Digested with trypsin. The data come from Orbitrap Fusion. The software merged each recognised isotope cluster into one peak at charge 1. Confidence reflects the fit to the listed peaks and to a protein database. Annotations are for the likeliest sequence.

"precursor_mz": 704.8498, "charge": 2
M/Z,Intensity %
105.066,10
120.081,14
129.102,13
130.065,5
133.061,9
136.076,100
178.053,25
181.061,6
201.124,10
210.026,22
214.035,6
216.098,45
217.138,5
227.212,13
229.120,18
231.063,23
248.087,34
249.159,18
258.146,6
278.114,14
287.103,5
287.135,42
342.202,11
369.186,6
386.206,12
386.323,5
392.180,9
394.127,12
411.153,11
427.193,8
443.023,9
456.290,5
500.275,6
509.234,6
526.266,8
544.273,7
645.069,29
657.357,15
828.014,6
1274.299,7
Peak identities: imm. Y at 136.076, internal ID-CO at 201.124, b2 at 216.098, internal ID at 229.120, y2-NH3 at 231.063, y2 at 248.087, internal AVS at 258.146, internal YN at 278.114, b3 at 287.135, internal IID at 342.202, b4 at 386.206, internal DLY at 392.180, y3-NH3 at 394.127, y3 at 411.153, b6-H2O at 526.266, b6 at 544.273, b7 at 657.357
Sequence: SQAVSAIIDLYND, confident
Modifications: none; Calculated mass: 1407.6882 Da; Matched intensity: 61%; Backbone bonds with an ion: 7 of 12; Precursor neutral mass: 1407.685 Da; Order not fixed by the main ion series: S1-Q2, S5-A6, I8-L10, N12-D13